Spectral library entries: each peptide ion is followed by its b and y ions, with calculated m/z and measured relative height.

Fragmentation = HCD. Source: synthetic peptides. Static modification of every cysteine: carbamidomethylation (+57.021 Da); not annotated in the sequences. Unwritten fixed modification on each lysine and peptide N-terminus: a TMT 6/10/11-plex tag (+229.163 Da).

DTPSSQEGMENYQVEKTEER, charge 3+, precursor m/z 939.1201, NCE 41
#1 175.119: 49 <y1>
#2 304.162: 56 <y2>
#3 345.197: 100 <b1>
#4 433.204: 10 <y3>
#5 446.245: 79 <b2>
#6 534.252: 20 <y4>
#7 630.330: 35 <b4>
#8 717.362: 32 <b5>
#9 762.896: 14 <y10²⁺>
#10 827.418: 9 <y11²⁺>
#11 845.420: 32 <b6>
#12 891.510: 17 <y5>
#13 921.449: 13 <y13²⁺>
#14 974.463: 22 <b7>
#15 1020.552: 18 <y6>
#16 1031.484: 42 <b8>
#17 1119.621: 12 <y7>
#18 1247.679: 9 <y8>
#19 1291.567: 8 <b10>
#20 1410.743: 7 <y9>
#21 1524.786: 8 <y10>

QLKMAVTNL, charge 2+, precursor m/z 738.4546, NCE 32
#1 246.145: 9 <y2>
#2 347.193: 6 <y3>
#3 358.229: 19 <b1>
#4 471.313: 8 <b2>
#5 480.309: 28 <b4²⁺>
#6 515.828: 75 <b5²⁺>
#7 565.362: 100 <b6²⁺>
#8 615.886: 70 <b7²⁺>
#9 672.907: 65 <b8²⁺>
#10 828.571: 6 <b3>
#11 959.611: 4 <b4>
#12 1005.596: 8 <y7>
#13 1030.648: 10 <b5>
#14 1118.681: 8 <y8>
#15 1129.717: 11 <b6>
#16 1230.764: 4 <b7>

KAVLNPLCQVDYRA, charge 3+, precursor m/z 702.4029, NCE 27
#1 246.156: 3 <y2>
#2 294.218: 3 <b1²⁺>
#3 329.736: 8 <b2²⁺>
#4 379.270: 32 <b3²⁺>
#5 409.219: 100 <y3>
#6 435.812: 28 <b4²⁺>
#7 456.206: 3 <y7²⁺>
#8 492.834: 82 <b5²⁺>
#9 524.246: 4 <y4>
#10 541.360: 12 <b6²⁺>
#11 561.274: 17 <y9²⁺>
#12 587.428: 2 <b1>
#13 597.902: 30 <b7²⁺>
#14 618.296: 4 <y10²⁺>
#15 623.315: 5 <y5>
#16 677.918: 14 <b8²⁺>
#17 741.947: 10 <b9²⁺>
#18 751.373: 8 <y6>
#19 757.534: 4 <b3>
#20 791.481: 5 <b10²⁺>
#21 848.995: 63 <b11²⁺>
#22 870.618: 6 <b4>
#23 911.404: 16 <y7>
#24 984.661: 11 <b5>
#25 1024.488: 4 <y8>
#26 1121.541: 12 <y9>
#27 1194.797: 3 <b7>
#28 1235.584: 5 <y10>
#29 1348.668: 4 <y11>

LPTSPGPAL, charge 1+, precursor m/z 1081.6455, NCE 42
#1 132.102: 1 <y1>
#2 203.139: 7 <y2>
#3 300.192: 45 <y3>
#4 343.254: 100 <b1>
#5 357.213: 19 <y4>
#6 440.307: 9 <b2>
#7 454.266: 24 <y5>
#8 541.355: 11 <b3>
#9 628.387: 5 <b4>

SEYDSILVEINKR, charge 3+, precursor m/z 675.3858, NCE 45
#1 175.119: 100 <y1>
#2 317.202: 14 <b1>
#3 380.256: 13 <y4²⁺>
#4 446.245: 42 <b2>
#5 532.377: 6 <y2>
#6 609.308: 13 <b3>
#7 646.420: 6 <y3>
#8 708.425: 22 <y10²⁺>
#9 724.335: 84 <b4>
#10 759.504: 11 <y4>
#11 811.367: 66 <b5>
#12 888.546: 7 <y5>
#13 924.451: 25 <b6>
#14 987.615: 13 <y6>
#15 1037.535: 12 <b7>
#16 1100.699: 11 <y7>

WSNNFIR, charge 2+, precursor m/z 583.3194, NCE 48
#1 175.119: 100 <y1>
#2 288.203: 12 <y2>
#3 416.250: 28 <b1>
#4 435.271: 10 <y3>
#5 503.282: 24 <b2>
#6 617.324: 62 <b3>
#7 731.367: 60 <b4>
#8 750.389: 15 <y6>
#9 878.436: 6 <b5>

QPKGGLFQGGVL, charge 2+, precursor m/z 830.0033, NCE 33
#1 132.102: 1 <y1>
#2 231.170: 3 <y2>
#3 358.229: 51 <b1>
#4 473.272: 3 <y5>
#5 520.337: 17 <b6²⁺>
#6 593.871: 28 <b7²⁺>
#7 620.340: 1 <y6>
#8 651.393: 4 <y11²⁺>
#9 657.900: 54 <b8²⁺>
#10 686.411: 30 <b9²⁺>
#11 714.922: 100 <b10²⁺>
#12 764.456: 80 <b11²⁺>
#13 812.539: 4 <b3>
#14 869.561: 1 <b4>
#15 926.582: 1 <b5>
#16 1039.666: 5 <b6>
#17 1186.735: 5 <b7>
#18 1204.725: 1 <y10>
#19 1301.778: 20 <y11>
#20 1314.793: 2 <b8>
#21 1428.836: 1 <b10>

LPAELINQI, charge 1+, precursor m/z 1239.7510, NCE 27
#1 343.254: 58 <b1>
#2 374.203: 4 <y3>
#3 511.344: 16 <b3>
#4 640.387: 53 <b4>
#5 753.471: 75 <b5>
#6 866.555: 100 <b6>
#7 897.504: 79 <y8>
#8 980.598: 44 <b7>
#9 1108.656: 54 <b8>

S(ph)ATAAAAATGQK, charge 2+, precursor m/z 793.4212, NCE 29
#1 376.276: 86 <y1>
#2 397.169: 87 <b1>
#3 468.206: 17 <b2>
#4 504.334: 21 <y2>
#5 561.356: 79 <y3>
#6 569.253: 8 <b3>
#7 640.290: 24 <b4>
#8 662.403: 73 <y4>
#9 711.328: 52 <b5>
#10 733.441: 86 <y5>
#11 782.365: 57 <b6>
#12 804.478: 100 <y6>
#13 853.402: 34 <b7>
#14 875.515: 92 <y7>
#15 924.439: 23 <b8>
#16 946.552: 92 <y8>
#17 1017.589: 61 <y9>
#18 1118.637: 38 <y10>
#19 1189.674: 51 <y11>
#20 1210.567: 16 <b11>

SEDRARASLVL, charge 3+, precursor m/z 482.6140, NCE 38
#1 132.102: 67 <y1>
#2 231.170: 23 <y2>
#3 317.202: 15 <b1>
#4 359.190: 31 <b4²⁺>
#5 443.285: 71 <y8²⁺>
#6 446.245: 87 <b2>
#7 472.759: 4 <b6²⁺>
#8 500.799: 100 <y9²⁺>
#9 508.278: 4 <b7²⁺>
#10 551.794: 27 <b8²⁺>
#11 561.272: 54 <b3>
#12 565.320: 6 <y10²⁺>
#13 608.336: 56 <b9²⁺>
#14 657.870: 13 <b10²⁺>
#15 729.462: 13 <y7>
#16 788.410: 2 <b5>

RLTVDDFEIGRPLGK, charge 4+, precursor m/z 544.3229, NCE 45
#1 193.639: 12 <b1²⁺>
#2 250.181: 1 <b2²⁺>
#3 300.705: 6 <b3²⁺>
#4 322.221: 5 <y4²⁺>
#5 350.239: 2 <b4²⁺>
#6 376.276: 25 <y1>
#7 386.271: 5 <b1>
#8 400.271: 2 <y5²⁺>
#9 407.753: 43 <b5²⁺>
#10 428.782: 10 <y6²⁺>
#11 433.297: 43 <y2>
#12 465.266: 100 <b6²⁺>
#13 485.324: 24 <y7²⁺>
#14 511.286: 1 <b11³⁺>
#15 538.801: 16 <b7²⁺>
#16 546.381: 20 <y3>
#17 549.845: 12 <y8²⁺>
#18 600.403: 3 <b3>
#19 603.322: 35 <b8²⁺>
#20 623.379: 16 <y9²⁺>
#21 643.434: 52 <y4>
#22 659.864: 3 <b9²⁺>
#23 680.893: 10 <y10²⁺>
#24 688.375: 4 <b10²⁺>
#25 738.406: 7 <y11²⁺>
#26 787.941: 2 <y12²⁺>
#27 814.498: 11 <b5>
#28 838.464: 1 <y13²⁺>
#29 856.557: 2 <y6>
#30 895.006: 1 <y14²⁺>
#31 929.525: 19 <b6>
#32 1076.594: 3 <b7>
#33 1205.636: 11 <b8>

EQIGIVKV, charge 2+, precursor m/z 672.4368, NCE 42
#1 359.213: 74 <b1>
#2 475.344: 58 <y2>
#3 487.271: 100 <b2>
#4 574.413: 42 <y3>
#5 600.355: 35 <b3>
#6 613.897: 7 <b7²⁺>
#7 657.377: 75 <b4>
#8 687.497: 10 <y4>
#9 744.518: 37 <y5>
#10 770.461: 52 <b5>
#11 857.602: 17 <y6>
#12 869.529: 26 <b6>
#13 985.661: 11 <y7>

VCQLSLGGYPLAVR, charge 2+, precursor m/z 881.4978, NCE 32
#1 175.119: 82 <y1>
#2 274.187: 9 <y2>
#3 329.239: 100 <b1>
#4 345.224: 11 <y3>
#5 458.309: 3 <y4>
#6 489.269: 38 <b2>
#7 555.361: 37 <y5>
#8 617.328: 57 <b3>
#9 717.382: 1 <y13²⁺>
#10 718.425: 7 <y6>
#11 730.412: 55 <b4>
#12 775.446: 14 <y7>
#13 817.444: 46 <b5>
#14 832.468: 62 <y8>
#15 930.528: 32 <b6>
#16 945.552: 31 <y9>
#17 987.549: 18 <b7>
#18 1032.584: 73 <y10>
#19 1044.571: 42 <b8>
#20 1145.668: 35 <y11>
#21 1207.634: 71 <b9>
#22 1273.726: 23 <y12>
#23 1417.771: 10 <b11>
#24 1433.757: 83 <y13>
#25 1488.808: 11 <b12>
#26 1587.877: 14 <b13>